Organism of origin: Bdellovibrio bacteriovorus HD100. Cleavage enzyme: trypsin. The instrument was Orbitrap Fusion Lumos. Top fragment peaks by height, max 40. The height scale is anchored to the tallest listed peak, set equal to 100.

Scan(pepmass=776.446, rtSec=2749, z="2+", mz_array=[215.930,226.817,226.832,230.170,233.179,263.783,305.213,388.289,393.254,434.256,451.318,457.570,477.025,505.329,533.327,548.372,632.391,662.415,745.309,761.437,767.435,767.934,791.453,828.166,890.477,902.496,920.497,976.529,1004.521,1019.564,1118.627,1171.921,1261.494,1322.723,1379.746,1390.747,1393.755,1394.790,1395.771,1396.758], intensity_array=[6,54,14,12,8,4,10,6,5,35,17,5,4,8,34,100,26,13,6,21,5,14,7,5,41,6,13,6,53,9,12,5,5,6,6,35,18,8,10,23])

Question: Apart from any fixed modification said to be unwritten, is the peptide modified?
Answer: Reportable modification: yes; a TMTpro tag on the N-terminus and a TMTpro tag on K8.

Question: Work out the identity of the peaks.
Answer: 451.318 -> y1 | 548.372 -> y2 | 662.415 -> y3 | 791.453 -> y4 | 920.497 -> y5 | 1019.564 -> y6 | 1118.627 -> y7 | 434.256 -> b1 | 533.327 -> b2 | 632.391 -> b3 | 761.437 -> b4 | 890.477 -> b5 | 1004.521 -> b6 | 902.496 -> y5-H2O | 505.329 -> a2 | 976.529 -> a6 | 767.435 -> parent-H2O²⁺ | 767.934 -> parent-NH3²⁺ | 305.213 -> intact tag

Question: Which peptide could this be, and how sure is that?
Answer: [TMTpro]-EVVEENPK[TMTpro]
Estimated confidence: 99%